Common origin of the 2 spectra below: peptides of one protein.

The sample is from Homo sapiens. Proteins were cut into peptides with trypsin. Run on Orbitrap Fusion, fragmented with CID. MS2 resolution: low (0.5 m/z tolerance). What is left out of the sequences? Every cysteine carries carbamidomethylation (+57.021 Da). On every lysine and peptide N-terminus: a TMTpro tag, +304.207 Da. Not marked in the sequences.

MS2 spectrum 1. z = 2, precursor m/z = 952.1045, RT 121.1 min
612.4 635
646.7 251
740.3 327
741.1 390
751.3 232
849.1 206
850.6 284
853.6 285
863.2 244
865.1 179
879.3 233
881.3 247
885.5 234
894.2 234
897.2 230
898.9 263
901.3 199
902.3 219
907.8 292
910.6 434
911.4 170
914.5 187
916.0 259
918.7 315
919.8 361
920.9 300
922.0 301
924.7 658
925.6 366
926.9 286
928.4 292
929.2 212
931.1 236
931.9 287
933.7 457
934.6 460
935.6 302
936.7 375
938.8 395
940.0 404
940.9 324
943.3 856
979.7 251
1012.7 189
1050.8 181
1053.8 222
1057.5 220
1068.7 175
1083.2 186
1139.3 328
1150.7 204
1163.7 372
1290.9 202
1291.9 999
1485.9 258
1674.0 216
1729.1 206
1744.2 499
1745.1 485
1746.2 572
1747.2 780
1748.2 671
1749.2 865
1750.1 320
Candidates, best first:
1. LKEALQPLINR	firm, 99%
Marked peaks: 1291.9 b6 | 943.3 precursor-18(2+) | 924.7 y8 | 612.4 y5 | 1163.7 b5 | 925.6 y8 M+1 | 740.3 y6 | 853.6 y7 | 850.6 b2 | 1485.9 y10 | 646.7 b6(2+) | 979.7 b3 | 1053.8 y9 | 1729.1 b10 | 1050.8 b4 | 865.1 b10(2+)

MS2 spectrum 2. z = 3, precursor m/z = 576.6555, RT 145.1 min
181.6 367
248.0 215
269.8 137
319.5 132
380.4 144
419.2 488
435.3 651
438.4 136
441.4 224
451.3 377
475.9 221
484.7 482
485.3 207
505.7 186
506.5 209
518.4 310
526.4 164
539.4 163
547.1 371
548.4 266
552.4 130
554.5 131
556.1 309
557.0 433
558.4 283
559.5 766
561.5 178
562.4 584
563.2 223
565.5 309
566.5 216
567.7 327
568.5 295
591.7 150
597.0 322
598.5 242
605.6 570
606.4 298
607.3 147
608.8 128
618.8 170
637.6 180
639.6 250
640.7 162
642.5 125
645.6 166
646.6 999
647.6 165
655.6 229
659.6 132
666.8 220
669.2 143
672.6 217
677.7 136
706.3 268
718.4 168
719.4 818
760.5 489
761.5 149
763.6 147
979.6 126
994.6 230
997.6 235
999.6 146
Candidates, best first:
1. IANMFELSVPFR	firm, 98%
Marked peaks: 646.6 b9-18(2+) | 562.4 b7(2+) | 605.6 y5 or b8(2+) | 419.2 y3 | 597.0 b8-18(2+) | 518.4 y4 | 994.6 y8 | 655.6 b9(2+) | 718.4 y6

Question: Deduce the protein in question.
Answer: Dedicator of cytokinesis protein 7 (DOCK7, Q96N67).